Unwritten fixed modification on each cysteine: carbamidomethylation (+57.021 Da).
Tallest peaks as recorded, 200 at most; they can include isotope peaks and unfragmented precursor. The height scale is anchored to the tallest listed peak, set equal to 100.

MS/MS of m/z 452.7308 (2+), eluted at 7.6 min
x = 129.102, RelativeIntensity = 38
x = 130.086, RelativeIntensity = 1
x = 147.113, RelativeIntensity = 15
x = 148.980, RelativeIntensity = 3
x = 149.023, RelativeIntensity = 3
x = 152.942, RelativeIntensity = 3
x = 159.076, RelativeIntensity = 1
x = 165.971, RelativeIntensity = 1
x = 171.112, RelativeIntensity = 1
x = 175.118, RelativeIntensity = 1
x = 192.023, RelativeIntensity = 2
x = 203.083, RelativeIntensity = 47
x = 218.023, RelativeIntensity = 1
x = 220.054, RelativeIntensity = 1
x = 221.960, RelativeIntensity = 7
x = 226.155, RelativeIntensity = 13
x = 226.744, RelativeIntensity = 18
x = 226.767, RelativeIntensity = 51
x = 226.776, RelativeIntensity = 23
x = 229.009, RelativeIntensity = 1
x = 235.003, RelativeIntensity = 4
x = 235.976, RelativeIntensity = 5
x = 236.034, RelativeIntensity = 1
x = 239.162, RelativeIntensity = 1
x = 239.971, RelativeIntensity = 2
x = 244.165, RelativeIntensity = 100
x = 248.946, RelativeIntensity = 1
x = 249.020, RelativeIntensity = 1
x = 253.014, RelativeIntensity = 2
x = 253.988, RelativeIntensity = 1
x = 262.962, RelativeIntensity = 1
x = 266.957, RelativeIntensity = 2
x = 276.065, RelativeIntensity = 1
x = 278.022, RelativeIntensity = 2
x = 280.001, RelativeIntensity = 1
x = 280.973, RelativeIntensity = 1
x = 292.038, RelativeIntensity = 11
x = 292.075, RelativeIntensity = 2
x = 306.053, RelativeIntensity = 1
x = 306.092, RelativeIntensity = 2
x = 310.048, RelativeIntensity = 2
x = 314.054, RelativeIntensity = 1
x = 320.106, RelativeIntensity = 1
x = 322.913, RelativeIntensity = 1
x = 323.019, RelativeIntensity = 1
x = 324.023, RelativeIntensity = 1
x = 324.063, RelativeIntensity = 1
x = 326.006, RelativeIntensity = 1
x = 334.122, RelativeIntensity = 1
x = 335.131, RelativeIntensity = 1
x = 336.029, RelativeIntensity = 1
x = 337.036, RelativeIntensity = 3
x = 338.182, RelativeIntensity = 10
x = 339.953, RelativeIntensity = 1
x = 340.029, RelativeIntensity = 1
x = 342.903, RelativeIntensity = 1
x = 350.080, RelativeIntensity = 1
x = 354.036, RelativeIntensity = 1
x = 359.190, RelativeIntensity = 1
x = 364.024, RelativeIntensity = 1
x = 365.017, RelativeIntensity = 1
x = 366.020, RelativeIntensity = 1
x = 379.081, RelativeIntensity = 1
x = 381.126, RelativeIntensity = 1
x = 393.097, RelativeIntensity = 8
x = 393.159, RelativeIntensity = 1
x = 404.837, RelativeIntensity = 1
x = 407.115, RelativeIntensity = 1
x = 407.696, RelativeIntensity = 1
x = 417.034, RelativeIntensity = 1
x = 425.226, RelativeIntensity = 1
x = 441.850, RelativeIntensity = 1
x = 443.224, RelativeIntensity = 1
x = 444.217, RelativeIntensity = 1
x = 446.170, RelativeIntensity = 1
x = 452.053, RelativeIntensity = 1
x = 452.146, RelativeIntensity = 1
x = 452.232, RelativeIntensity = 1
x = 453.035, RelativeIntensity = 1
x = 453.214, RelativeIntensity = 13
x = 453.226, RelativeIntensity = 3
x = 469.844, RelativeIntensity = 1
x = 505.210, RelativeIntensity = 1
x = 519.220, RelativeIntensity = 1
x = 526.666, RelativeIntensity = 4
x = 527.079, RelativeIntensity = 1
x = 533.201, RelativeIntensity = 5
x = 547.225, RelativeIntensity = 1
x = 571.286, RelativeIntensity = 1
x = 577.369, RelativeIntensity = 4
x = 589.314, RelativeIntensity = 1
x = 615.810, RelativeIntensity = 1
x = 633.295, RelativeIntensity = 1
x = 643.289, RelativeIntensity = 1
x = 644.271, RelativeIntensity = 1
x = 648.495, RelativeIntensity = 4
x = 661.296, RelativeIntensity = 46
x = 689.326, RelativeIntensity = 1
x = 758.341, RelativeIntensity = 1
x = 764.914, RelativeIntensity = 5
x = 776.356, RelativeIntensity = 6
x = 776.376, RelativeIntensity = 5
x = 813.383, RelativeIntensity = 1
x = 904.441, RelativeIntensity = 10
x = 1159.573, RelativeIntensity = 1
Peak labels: y1 +K at 147.11 | y2 +P at 244.17 | y3 +D at 359.19 | y4 +C at 519.22 | y6 +GI at 689.33 | y7 +S at 776.36 | b6 at 661.30 | b7 +P at 758.34 | y1-H2O at 129.10 | y1-NH3 at 130.09 | y2-H2O at 226.16 | b6-H2O at 643.29 | b6-NH3 at 644.27 | p-NH3^2 at 444.22 | internal GICD at 446.17
Peptide call: KSGICDPK (probable)
Molecular formula: C37H65N11O13S
Monoisotopic mass: 903.4484 Da
Precursor mass error: -1.5 ppm
Share of listed intensity explained: 43%
Cleavages seen: 6 of 7
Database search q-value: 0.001
Source protein: BATXSVMPII5 (A0A1L8D675)
Location: 301-308
Precursor neutral mass: 903.447 Da
Peptide ends: one end was not made by the enzyme
Order not shown by the fragments: G3-I4

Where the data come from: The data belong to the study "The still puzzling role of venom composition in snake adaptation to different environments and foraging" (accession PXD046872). Venoms from five sympatric pit viper species (Bothrocophias hyoprora, Bothrops taeniatus, Bothrops bilineatus smaragdinus, Bothrops brazili, Bothrops atrox) collected in the wild in the Amazon rainforest were compared. The aim was to see whether venom composition relates to arboreal versus terrestrial habitat or to species dispersal. Venom gland transcriptomes served as the database for shotgun proteomics of venoms pooled per species, each injected three times. Sample details: material: venom (pooled per species); extract: in-solution tryptic digest (FASP); setting: wild-caught, Amazon rainforest. Cleavage enzyme: trypsin. Data were collected on Orbitrap Exploris 480.